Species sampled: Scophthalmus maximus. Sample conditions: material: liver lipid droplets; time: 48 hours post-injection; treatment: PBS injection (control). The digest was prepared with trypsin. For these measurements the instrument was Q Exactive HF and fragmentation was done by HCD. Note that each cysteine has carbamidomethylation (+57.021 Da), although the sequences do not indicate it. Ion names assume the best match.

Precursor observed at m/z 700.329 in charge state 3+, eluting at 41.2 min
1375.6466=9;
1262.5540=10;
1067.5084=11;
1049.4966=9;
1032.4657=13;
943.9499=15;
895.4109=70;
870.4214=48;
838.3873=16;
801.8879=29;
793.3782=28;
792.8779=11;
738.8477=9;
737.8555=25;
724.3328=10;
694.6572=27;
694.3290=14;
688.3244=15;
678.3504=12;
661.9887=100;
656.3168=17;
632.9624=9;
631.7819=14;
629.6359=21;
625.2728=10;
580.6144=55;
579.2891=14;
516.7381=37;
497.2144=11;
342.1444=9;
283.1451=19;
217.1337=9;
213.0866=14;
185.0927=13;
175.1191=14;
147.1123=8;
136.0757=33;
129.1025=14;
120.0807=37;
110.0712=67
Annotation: 175.12 = y1 +R, 579.29 = y4 +FQE, 678.35 = y5 +V, 838.39 = y6 +C, 895.41 = y7 +G, 1032.47 = y8 +H, 516.74 = y8++, 1262.55 = y10 +TE, 631.78 = y10++, 1375.65 = y11 +L, 688.32 = y11++, 737.86 = y12++ +V, 801.89 = y13++ +Q, 870.42 = y14++ +H, 580.61 = y14+++, 943.95 = y15++ +F, 629.64 = y15+++, 661.99 = y16+++ +P, 213.09 = b2 +DP, 497.21 = b4 +FH, 625.27 = b5 +Q, 724.33 = b6 +V, 1067.51 = b9 +LTE, 792.88 = y13-H2O++, 793.38 = y13-NH3++, 342.14 = b3-H2O, 1049.50 = b9-H2O, 185.09 = a2, 694.33 = p-H2O+++, 694.66 = p-NH3+++, 110.07 = H immonium, 120.08 = F immonium
Sequence: DPFHQVLTEHGCVFQER (prob. 0.99)
Calculated monoisotopic mass: 2097.9691 Da
Matched intensity: 87%
Order not fixed by the main ion series: T8-E9, F14-E16